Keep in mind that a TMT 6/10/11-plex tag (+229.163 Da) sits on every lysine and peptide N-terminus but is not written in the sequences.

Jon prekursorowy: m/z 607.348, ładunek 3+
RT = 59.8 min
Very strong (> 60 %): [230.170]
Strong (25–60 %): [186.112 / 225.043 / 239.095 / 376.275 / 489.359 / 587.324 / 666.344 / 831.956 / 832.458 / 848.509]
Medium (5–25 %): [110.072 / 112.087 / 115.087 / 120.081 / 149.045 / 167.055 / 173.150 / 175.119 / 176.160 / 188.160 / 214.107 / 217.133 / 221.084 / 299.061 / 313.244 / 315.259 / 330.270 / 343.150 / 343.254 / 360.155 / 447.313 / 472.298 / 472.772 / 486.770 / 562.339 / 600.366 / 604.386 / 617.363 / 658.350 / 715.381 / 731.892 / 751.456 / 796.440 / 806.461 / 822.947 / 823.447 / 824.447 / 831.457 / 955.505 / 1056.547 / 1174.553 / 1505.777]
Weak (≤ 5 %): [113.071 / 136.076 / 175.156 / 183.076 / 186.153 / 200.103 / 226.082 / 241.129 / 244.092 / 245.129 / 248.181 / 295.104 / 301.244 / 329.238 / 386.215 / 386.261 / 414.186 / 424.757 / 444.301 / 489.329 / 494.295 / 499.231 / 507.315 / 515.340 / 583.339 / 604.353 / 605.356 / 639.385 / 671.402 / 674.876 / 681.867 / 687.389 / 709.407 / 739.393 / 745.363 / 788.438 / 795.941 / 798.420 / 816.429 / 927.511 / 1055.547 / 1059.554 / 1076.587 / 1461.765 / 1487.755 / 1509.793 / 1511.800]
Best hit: LEDQTRPFDLK - 99%
PTMs: only the fixed ones
Formula: C76[13C]8H136N18[15N]2O24
Theoretical neutral mass: 1819.0245 Da
Share of listed intensity explained: 44%
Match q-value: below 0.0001
Source protein: Myosin-7 (MYH7, Q8MJU9)
Position in protein: 24-34
Order not shown by the fragments: none
Annotated peaks:
| m/z | ion |
|---|---|
| 230.170 | cleaved tag |
| 489.359 | y2 |
| 848.509 | y5 |
| 587.324 | b3 |
| 666.344 | b9 2+ |
| 376.275 | y1 |
| 617.363 | y8 2+ |
| 604.386 | y3 |
| 472.298 | b2 |
| 360.155 | internal PFD |
| 343.254 | b1 |
| 715.381 | b4 |
| 486.770 | b6 2+ |
| 955.505 | b6-NH3 |
| 315.259 | a1 |
| 112.087 | immonium R-NH3 |
| 120.081 | immonium F |
| 751.456 | y4 |
| 816.429 | b5 |
| 424.757 | y5 2+ |
| 674.876 | y9 2+ |
| 739.393 | y10 2+ |
| 798.420 | b5-H2O |
| 687.389 | a4 |
| 386.215 | internal QTR |
| 494.295 | y6-NH3 2+ |
| 788.438 | a5 |
| 444.301 | a2 |

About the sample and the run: Sample source (organism): Equus caballus. Experimental condition: strain: Warmblood; material: gluteus medius muscle; mixed groups: myofibrillar myopathy and control horses in one TMT10 set; extract: RIPA buffer protein extract, tryptic peptides. Digestion enzyme: trypsin. Tandem mass spectra were obtained on Q Exactive HF.